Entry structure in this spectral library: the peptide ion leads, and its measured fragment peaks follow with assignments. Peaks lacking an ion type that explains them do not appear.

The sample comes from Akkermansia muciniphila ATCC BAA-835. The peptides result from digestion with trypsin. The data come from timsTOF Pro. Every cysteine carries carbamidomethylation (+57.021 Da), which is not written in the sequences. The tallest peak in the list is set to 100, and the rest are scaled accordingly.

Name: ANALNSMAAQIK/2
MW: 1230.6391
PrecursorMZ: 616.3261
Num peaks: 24
240.098 3 b3-NH3
257.124 38 b3
271.138 4 AAQ internal
290.116 3 SMA internal
299.168 8 NAL internal
342.212 6 a4
353.183 3 b4-NH3
370.208 11 b4
371.229 10 y3-NH3
388.252 3 y3
459.292 14 y4
479.260 4 y9-H2O^2
484.254 4 b5
515.268 3 y10-NH3^2
530.324 33 y5
554.258 5 b6-NH3
661.367 28 y6
748.398 56 y7
756.330 4 b8-NH3
862.443 100 y8
958.497 6 y9-NH3
975.521 31 y9
1046.562 25 y10
1231.648 19 precursor
Assignment confidence: 0.99